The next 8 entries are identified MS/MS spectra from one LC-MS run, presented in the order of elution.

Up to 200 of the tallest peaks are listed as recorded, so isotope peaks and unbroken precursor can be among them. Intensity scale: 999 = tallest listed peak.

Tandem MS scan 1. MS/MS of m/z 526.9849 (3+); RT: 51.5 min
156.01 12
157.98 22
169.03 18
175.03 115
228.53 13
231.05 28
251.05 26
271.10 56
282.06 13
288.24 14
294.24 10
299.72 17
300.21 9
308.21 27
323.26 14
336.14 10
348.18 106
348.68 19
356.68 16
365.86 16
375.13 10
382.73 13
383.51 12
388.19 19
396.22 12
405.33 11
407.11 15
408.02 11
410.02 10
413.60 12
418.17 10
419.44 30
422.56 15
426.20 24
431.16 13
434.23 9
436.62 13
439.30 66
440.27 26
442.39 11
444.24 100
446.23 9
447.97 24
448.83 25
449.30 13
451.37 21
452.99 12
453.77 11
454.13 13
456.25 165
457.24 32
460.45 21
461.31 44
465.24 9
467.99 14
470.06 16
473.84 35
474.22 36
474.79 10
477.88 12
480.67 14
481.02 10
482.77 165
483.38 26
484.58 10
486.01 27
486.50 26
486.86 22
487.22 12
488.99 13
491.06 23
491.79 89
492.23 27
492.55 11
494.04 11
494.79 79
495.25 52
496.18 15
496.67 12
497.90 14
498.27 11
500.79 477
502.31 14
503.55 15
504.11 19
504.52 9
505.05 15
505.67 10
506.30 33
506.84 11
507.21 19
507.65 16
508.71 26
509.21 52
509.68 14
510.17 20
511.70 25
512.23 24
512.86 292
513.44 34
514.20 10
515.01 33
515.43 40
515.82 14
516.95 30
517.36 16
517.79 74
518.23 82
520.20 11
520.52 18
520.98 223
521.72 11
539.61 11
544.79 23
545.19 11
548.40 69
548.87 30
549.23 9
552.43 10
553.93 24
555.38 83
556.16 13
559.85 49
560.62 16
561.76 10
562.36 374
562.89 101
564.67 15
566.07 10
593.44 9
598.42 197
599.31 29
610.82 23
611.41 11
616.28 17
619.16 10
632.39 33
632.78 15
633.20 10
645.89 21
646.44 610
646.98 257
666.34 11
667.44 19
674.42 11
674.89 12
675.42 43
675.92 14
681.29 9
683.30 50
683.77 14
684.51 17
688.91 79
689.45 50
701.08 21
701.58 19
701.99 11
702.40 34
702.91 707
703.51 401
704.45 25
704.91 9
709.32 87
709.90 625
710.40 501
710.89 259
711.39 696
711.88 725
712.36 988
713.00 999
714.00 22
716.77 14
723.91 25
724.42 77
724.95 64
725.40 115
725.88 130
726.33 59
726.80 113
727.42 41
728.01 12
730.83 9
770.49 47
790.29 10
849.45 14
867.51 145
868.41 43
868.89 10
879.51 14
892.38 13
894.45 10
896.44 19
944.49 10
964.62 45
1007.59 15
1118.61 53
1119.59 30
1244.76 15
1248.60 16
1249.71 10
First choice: [+304.2071]-RPGPPSQVPALR - very high, 99%
Annotation: y1 at 175.03; b6(2+) at 448.83; y4 at 456.25; y4 M+1 at 457.24; b1 at 461.31; y9(2+) at 482.77; b7(2+) at 512.86; p-H2O(3+) at 520.98; y5 at 555.38; y11(2+) at 559.85; b8(2+) at 562.36; b3-NH3 at 598.42; b3-NH3 M+1 at 599.31; b9(2+) at 610.82; b10(2+) at 646.44; y6 at 683.30; b11(2+) at 702.91; b4 at 712.36; y7 at 770.49; y8 at 867.51; y8 M+1 at 868.41; y9 at 964.62; y11 at 1118.61; y11 M+1 at 1119.59

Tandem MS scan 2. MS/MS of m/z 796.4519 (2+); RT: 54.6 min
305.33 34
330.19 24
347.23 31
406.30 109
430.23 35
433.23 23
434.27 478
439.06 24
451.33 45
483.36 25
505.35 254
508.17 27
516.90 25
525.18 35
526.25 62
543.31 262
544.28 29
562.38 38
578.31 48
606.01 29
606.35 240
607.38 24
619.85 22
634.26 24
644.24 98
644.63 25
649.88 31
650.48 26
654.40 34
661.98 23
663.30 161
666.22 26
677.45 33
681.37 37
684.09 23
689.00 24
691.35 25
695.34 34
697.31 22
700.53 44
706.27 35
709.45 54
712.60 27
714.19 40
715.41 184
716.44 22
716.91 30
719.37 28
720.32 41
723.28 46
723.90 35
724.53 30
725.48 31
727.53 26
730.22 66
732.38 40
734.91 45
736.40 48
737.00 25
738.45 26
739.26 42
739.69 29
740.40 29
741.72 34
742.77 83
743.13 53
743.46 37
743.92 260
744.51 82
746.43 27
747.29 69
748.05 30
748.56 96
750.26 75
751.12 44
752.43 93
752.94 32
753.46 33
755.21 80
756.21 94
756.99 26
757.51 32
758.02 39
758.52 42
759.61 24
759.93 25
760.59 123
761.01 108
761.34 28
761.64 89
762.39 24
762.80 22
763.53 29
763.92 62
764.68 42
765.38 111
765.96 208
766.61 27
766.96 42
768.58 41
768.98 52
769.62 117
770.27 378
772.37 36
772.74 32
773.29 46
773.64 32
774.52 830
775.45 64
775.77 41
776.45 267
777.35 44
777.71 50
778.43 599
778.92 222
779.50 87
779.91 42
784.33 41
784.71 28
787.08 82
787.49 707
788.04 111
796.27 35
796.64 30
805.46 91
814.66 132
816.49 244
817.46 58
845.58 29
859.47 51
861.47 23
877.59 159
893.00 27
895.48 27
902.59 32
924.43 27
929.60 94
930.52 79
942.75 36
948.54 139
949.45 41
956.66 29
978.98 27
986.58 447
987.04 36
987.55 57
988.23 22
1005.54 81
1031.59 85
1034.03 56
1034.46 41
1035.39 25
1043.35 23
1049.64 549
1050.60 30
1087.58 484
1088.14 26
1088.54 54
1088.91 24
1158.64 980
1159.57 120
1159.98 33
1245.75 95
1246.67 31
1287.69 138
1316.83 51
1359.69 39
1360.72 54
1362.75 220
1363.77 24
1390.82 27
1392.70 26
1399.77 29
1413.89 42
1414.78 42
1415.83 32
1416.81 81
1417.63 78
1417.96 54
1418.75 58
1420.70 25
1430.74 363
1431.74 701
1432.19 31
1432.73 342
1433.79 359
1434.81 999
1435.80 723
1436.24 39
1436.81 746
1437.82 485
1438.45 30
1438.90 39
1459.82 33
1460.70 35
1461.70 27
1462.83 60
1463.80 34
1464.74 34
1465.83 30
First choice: [+304.2071]-EATGLTATPVATR - very high, 99%
Annotation: y3-NH3 at 330.19; y3 at 347.23; a1 at 406.30; b1 at 434.27; b2 at 505.35; y5 at 543.31; a3 at 578.31; b3 at 606.35; b3 M+1 at 607.38; y6 at 644.24; b4 at 663.30; y7 at 715.41; y7 M+1 at 716.44; a5 at 748.56; b5-H2O at 758.52; b5-H2O M+1 at 759.61; b5 at 776.45; b5 M+1 at 777.35; p-H2O(2+) at 787.49; y8 at 816.49; y8 M+1 at 817.46; b6-H2O at 859.47; b6 at 877.59; y9 at 929.60; b7 at 948.54; b7 M+1 at 949.45; y10 at 986.58; b8-H2O at 1031.59; b8 at 1049.64; b8 M+1 at 1050.60; y11 at 1087.58; y12 at 1158.64; y12 M+1 at 1159.57; b10 at 1245.75; b10 M+1 at 1246.67; b11 at 1316.83; b12-H2O at 1399.77

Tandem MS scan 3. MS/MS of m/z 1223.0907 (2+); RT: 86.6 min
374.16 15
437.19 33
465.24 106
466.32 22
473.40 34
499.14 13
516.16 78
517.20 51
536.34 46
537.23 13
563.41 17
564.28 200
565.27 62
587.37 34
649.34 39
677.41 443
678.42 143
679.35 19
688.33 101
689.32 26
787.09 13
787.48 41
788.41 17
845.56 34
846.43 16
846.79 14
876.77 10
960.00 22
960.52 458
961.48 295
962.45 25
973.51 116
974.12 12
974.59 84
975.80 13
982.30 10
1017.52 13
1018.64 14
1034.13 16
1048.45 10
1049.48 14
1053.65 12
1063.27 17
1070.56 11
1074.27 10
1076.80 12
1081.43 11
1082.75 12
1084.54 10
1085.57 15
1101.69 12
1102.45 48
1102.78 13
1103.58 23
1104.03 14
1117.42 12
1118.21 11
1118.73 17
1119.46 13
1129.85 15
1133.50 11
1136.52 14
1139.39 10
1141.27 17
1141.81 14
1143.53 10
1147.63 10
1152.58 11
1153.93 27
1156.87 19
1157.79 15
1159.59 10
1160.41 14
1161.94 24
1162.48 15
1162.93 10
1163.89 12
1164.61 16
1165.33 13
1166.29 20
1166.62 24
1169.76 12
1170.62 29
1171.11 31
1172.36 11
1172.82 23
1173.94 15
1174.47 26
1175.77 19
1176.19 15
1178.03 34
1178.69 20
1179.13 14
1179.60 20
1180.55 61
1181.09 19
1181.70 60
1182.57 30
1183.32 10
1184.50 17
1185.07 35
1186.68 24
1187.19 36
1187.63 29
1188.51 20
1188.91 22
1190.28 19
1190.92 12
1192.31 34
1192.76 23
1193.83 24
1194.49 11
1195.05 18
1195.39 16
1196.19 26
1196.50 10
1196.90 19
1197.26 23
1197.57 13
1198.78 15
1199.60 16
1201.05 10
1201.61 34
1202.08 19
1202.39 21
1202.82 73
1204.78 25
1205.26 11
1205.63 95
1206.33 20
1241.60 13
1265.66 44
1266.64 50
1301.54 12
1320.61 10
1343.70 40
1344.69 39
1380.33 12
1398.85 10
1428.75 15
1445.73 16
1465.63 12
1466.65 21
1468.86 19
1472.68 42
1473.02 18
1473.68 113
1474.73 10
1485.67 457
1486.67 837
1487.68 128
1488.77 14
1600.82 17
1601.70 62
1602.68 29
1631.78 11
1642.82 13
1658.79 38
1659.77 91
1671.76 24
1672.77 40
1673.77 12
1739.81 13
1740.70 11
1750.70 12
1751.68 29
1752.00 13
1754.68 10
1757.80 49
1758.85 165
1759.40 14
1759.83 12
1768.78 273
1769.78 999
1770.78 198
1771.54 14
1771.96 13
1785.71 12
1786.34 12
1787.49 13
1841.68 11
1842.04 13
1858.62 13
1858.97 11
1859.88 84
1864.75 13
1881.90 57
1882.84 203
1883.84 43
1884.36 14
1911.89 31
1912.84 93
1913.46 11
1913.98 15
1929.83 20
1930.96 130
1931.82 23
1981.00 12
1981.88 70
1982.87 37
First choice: [+304.2071]-C[+57.0215]VLPADGYYEWVTAPDER - very high, 99%
Annotation: a1 at 437.19; b1 at 465.24; b1 M+1 at 466.32; y4 at 516.16; a2 at 536.34; b2 at 564.28; b2 M+1 at 565.27; y5 at 587.37; a3 at 649.34; b3 at 677.41; b3 M+1 at 678.42; y6 at 688.33; y6 M+1 at 689.32; y7 at 787.48; y7 M+1 at 788.41; b5 at 845.56; b5 M+1 at 846.43; b6 at 960.52; b6 M+1 at 961.48; y8 at 973.51; y9 at 1102.45; b8 at 1180.55; y10 at 1265.66; b9 at 1343.70; b9 M+1 at 1344.69; b10 at 1472.68; y12 at 1485.67; b11 at 1658.79; y14 at 1671.76; y15-NH3 at 1751.68; b12 at 1757.80; y15 at 1768.78; y16 at 1881.90; b14-H2O at 1911.89; b14 at 1929.83

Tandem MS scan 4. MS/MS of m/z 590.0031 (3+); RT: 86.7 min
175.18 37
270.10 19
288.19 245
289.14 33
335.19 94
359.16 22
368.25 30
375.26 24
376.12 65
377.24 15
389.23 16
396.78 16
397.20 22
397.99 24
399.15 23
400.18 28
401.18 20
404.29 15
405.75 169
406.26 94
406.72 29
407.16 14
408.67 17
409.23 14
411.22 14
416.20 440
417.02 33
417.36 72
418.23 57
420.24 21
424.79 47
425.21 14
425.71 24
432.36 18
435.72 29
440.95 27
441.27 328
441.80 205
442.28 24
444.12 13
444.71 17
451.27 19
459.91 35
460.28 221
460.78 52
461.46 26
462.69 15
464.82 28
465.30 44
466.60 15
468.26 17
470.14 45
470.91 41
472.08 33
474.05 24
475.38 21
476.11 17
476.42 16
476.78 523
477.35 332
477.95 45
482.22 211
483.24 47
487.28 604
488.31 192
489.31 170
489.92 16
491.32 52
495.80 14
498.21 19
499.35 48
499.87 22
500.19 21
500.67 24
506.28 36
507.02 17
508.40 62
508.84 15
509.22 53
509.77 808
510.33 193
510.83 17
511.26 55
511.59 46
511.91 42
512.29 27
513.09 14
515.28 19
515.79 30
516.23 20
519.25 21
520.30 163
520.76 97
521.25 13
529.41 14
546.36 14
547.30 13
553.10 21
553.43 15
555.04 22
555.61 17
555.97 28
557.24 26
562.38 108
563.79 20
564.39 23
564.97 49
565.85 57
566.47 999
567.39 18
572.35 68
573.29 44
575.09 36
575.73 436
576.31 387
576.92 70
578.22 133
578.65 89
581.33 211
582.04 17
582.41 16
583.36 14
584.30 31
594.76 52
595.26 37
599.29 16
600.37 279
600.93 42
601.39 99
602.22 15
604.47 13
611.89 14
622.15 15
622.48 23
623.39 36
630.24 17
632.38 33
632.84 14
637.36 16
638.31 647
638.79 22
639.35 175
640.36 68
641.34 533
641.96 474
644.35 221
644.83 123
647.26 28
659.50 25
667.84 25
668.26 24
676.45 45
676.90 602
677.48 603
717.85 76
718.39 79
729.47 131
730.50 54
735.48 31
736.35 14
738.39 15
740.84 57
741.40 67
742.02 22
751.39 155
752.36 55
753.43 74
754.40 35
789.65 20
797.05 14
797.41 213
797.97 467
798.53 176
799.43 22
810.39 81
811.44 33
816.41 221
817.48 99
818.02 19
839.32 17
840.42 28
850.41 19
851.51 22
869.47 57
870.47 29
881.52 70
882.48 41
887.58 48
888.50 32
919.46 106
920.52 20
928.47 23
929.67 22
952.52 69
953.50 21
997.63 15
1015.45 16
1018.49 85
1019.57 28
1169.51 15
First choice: [+304.2071]-TFSIGAASELAQLR - high, 90%
Annotation: y1 at 175.18; y2 at 288.19; b5(2+) at 405.75; b1 at 406.26; y3 at 416.20; y3 M+1 at 417.02; b6(2+) at 441.27; b7(2+) at 476.78; y4 at 487.28; y4 M+1 at 488.31; b8(2+) at 520.30; b9-H2O(2+) at 575.73; y5 at 600.37; b10(2+) at 641.34; b11(2+) at 676.90; y6 at 729.47; y6 M+1 at 730.50; b4 at 753.43; b4 M+1 at 754.40; b13(2+) at 797.41; b5 at 810.39; b5 M+1 at 811.44; y7 at 816.41; y7 M+1 at 817.48; b6 at 881.52; b6 M+1 at 882.48; y8 at 887.58; y8 M+1 at 888.50; b7 at 952.52; b7 M+1 at 953.50

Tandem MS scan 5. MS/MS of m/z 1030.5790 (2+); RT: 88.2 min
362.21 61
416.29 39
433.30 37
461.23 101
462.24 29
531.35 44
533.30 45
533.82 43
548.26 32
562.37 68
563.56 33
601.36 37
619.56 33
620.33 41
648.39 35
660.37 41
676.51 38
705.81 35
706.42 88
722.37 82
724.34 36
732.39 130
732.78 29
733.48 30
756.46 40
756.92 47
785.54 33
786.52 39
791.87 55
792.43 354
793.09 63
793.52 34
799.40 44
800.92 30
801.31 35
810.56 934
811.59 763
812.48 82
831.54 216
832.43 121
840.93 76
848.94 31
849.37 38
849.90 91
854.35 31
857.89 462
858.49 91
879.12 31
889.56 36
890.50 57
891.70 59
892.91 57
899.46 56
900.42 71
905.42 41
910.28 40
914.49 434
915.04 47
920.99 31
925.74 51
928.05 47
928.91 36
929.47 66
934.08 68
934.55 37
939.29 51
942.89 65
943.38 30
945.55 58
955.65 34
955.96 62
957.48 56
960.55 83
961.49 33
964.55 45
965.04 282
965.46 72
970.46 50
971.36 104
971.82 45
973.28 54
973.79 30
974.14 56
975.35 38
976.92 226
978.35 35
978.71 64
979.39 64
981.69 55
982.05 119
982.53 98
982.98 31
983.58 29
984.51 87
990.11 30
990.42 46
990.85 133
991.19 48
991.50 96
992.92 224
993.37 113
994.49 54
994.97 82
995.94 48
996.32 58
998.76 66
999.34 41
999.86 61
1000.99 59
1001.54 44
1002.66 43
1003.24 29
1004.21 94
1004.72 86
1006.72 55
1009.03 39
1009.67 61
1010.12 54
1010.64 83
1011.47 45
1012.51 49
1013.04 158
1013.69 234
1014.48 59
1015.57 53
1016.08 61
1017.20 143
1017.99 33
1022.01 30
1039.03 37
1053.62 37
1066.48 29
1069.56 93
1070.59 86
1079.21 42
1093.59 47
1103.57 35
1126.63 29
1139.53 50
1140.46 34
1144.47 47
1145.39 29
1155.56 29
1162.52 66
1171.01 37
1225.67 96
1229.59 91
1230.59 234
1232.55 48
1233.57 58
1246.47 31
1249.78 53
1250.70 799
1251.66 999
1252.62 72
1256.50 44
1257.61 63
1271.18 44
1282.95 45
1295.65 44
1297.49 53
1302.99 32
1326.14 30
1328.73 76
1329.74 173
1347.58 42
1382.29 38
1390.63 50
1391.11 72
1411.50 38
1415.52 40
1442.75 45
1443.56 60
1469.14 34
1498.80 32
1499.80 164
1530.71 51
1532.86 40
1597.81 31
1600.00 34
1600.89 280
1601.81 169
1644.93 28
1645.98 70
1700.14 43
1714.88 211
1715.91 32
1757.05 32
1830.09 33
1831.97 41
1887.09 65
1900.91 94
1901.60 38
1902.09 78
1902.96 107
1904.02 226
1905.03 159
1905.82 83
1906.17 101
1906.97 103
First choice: [+304.2071]-GVTGIVC[+57.0215]GSDPLALGAIR - very high, 99%
Annotation: b1 at 362.21; y4 at 416.29; a2 at 433.30; b2 at 461.23; b2 M+1 at 462.24; b3 at 562.37; b3 M+1 at 563.56; b4-H2O at 601.36; b5 at 732.39; y8-H2O at 792.43; y8 at 810.56; b6 at 831.54; b6 M+1 at 832.43; y17(2+) at 849.90; b7 at 991.50; y11 at 1069.56; y12 at 1229.59; b10 at 1250.70; y13 at 1328.73; b11-H2O at 1329.74; b12-H2O at 1442.75; y15 at 1498.80; b14 at 1644.93

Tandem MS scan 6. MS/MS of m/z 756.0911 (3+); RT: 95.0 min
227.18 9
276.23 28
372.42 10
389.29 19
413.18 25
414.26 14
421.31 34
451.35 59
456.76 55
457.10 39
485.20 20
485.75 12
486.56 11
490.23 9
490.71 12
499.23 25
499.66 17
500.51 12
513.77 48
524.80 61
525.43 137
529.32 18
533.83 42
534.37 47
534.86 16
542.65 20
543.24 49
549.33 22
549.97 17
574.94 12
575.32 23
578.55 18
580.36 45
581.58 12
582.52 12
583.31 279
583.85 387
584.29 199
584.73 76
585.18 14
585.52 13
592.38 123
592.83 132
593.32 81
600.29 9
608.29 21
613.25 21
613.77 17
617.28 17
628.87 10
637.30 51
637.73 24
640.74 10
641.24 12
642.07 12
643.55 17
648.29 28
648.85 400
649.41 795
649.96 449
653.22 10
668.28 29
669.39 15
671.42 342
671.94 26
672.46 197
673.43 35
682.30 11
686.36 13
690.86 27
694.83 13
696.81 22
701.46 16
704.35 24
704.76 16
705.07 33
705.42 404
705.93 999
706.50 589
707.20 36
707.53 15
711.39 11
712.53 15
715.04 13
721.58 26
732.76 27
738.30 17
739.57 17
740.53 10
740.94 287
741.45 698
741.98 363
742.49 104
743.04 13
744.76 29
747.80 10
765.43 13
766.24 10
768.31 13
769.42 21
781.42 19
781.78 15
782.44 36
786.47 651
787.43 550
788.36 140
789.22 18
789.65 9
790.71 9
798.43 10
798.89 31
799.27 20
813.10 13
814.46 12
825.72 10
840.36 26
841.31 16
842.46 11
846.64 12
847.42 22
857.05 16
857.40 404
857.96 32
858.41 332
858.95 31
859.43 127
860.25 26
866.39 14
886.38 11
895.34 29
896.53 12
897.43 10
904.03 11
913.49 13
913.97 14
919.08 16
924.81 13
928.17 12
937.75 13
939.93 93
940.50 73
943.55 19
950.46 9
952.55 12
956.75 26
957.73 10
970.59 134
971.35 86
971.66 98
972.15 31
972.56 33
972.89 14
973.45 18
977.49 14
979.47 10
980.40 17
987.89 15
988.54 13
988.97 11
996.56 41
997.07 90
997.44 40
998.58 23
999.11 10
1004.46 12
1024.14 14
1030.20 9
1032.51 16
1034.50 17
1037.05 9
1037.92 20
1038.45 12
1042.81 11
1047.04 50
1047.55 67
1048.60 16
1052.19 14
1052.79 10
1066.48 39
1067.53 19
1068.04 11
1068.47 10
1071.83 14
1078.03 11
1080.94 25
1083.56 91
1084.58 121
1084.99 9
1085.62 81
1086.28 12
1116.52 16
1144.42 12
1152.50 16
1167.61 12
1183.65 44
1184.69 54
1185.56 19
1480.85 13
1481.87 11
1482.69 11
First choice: [+304.2071]-TYVLDTSVLLADPNALTR - very high, 99%
Annotation: y2 at 276.23; b8(2+) at 592.83; b9(2+) at 648.85; y6 at 671.42; b10(2+) at 705.42; b11(2+) at 740.94; y7-NH3 at 769.42; y7 at 786.47; y8 at 857.40; b15(2+) at 939.93; y9 at 970.59; y10 at 1083.56; b7 at 1084.58; b8 at 1183.65

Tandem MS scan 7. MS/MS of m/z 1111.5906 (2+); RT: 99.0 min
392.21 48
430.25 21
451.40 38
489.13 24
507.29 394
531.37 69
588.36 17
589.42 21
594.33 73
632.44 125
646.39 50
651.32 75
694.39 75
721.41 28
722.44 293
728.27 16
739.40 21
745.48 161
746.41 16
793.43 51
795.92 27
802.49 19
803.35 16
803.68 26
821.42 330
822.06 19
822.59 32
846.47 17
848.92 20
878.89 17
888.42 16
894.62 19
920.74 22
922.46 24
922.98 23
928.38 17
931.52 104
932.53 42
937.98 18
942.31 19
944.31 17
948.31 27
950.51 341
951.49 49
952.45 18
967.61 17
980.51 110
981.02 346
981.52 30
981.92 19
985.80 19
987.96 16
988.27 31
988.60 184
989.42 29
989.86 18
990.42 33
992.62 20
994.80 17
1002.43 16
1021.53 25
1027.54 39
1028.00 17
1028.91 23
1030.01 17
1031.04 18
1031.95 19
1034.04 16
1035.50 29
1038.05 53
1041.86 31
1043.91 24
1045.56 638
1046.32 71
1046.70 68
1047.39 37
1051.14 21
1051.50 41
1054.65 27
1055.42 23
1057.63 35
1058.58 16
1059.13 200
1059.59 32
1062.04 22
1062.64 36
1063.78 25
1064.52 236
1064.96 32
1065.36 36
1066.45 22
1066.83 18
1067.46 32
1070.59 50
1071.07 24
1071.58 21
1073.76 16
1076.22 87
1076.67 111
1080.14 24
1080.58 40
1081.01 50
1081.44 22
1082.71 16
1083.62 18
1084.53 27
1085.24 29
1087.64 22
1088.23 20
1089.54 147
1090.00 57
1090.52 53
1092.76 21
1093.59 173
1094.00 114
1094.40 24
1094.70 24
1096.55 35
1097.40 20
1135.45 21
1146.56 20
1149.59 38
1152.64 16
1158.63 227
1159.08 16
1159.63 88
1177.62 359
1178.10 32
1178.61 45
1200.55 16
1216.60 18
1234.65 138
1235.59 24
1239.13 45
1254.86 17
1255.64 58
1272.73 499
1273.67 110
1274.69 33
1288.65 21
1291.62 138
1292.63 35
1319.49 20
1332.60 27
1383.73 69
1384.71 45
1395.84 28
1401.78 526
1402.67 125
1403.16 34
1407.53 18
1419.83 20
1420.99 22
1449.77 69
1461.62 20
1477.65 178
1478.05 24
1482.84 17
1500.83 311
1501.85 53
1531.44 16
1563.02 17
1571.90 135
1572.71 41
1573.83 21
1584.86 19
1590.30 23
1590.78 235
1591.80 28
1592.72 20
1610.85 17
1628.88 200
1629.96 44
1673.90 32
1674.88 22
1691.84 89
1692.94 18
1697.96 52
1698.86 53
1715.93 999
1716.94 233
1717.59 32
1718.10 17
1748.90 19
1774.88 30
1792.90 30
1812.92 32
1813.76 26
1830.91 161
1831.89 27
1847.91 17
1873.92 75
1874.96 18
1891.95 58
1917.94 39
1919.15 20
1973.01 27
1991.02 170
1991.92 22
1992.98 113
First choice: [+304.2071]-SDSGAVENLGGWLTTVVGR - very high, 99%
Annotation: b1 at 392.21; y4 at 430.25; b2 at 507.29; y5 at 531.37; b3 at 594.33; y6 at 632.44; b4 at 651.32; a5 at 694.39; b5 at 722.44; y7 at 745.48; y7 M+1 at 746.41; a6 at 793.43; b6 at 821.42; a7 at 922.46; y8 at 931.52; b7 at 950.51; b7 M+1 at 951.49; y9 at 988.60; y9 M+1 at 989.42; y10-H2O at 1027.54; y10 at 1045.56; b8 at 1064.52; a9 at 1149.59; y11 at 1158.63; b9 at 1177.62; b10 at 1234.65; b10 M+1 at 1235.59; y12 at 1272.73; b11 at 1291.62; b11 M+1 at 1292.63; y13-H2O at 1383.73; y13 at 1401.78; y13 M+1 at 1402.67; a12 at 1449.77; b12 at 1477.65; y14 at 1500.83; y14 M+1 at 1501.85; y15 at 1571.90; y15 M+1 at 1572.71; b13 at 1590.78; b13 M+1 at 1591.80; y16 at 1628.88; y16 M+1 at 1629.96; b14-H2O at 1673.90; b14 at 1691.84; b14 M+1 at 1692.94; y17-H2O at 1697.96; y17 at 1715.93; y17 M+1 at 1716.94; b15-H2O at 1774.88; b15 at 1792.90; y18-H2O at 1812.92; y18-H2O M+1 at 1813.76; y18 at 1830.91; y18 M+1 at 1831.89; b16-H2O at 1873.92; b16 at 1891.95; b17-H2O at 1973.01; b17 at 1991.02; b17 M+1 at 1991.92

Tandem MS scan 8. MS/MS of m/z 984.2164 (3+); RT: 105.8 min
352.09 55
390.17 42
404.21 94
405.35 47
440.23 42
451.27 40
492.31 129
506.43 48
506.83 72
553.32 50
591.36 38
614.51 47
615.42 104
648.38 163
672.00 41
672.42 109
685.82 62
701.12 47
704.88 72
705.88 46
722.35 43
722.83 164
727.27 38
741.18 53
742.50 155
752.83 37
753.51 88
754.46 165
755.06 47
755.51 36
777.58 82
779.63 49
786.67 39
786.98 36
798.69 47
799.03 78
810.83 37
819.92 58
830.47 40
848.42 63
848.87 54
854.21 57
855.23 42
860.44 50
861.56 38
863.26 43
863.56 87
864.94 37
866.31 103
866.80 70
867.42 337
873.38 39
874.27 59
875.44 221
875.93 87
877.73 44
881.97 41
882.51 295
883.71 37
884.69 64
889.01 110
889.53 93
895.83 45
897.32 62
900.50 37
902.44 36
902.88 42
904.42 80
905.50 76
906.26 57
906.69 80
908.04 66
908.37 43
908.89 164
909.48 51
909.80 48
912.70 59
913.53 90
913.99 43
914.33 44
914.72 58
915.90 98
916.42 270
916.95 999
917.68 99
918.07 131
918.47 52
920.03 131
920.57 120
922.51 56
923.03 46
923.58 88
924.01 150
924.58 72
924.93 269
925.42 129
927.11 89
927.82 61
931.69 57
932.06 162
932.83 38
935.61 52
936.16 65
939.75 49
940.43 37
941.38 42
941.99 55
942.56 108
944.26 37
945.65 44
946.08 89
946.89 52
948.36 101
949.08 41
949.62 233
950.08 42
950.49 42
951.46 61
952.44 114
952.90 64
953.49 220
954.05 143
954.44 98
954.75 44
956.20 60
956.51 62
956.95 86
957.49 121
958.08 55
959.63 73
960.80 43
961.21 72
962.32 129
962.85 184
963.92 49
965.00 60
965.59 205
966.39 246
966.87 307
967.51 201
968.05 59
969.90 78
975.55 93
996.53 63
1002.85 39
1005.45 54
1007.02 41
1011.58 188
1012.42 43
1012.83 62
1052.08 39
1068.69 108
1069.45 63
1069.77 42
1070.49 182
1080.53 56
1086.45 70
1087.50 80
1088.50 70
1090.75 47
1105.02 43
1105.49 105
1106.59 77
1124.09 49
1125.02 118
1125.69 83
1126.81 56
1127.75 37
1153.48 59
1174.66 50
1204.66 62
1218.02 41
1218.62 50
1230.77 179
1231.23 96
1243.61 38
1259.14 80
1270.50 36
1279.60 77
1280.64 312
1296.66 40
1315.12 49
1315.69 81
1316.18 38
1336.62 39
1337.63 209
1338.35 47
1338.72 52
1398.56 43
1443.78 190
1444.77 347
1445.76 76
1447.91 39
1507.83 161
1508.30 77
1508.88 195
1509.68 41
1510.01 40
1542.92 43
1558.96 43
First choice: [+304.2071]-VPLLANVGGPADVPAAVEAGAEGVGLFR - high, 90%
Annotation: b1 at 404.21; y4 at 492.31; y5 at 591.36; b3 at 614.51; y6 at 648.38; y15(2+) at 722.83; y7 at 777.58; y8 at 848.42; y19(2+) at 913.53; b17(2+) at 924.01; b7 at 1011.58; b7 M+1 at 1012.42; b8 at 1068.69; y11-H2O or b21(2+) at 1087.50; y11 at 1105.49; y11 M+1 at 1106.59; b9 at 1125.69; b9 M+1 at 1126.81; b25(2+) at 1259.14; b26(2+) at 1315.69; y15 at 1443.78; b13 at 1507.83; y16 at 1542.92

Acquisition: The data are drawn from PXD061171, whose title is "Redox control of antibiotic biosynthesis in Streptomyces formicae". The origin of the sample is Streptomyces formicae. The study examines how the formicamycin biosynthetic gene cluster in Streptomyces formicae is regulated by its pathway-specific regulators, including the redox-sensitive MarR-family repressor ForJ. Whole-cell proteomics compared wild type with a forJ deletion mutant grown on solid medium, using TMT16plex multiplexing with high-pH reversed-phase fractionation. Sample details: material: whole-cell biomass; medium: SFM agar; time: 5 days growth. Proteins were subjected to digestion with trypsin. Instrument and fragmentation method: Orbitrap Eclipse, CID. Expect fragment mass errors of up to 0.5 m/z.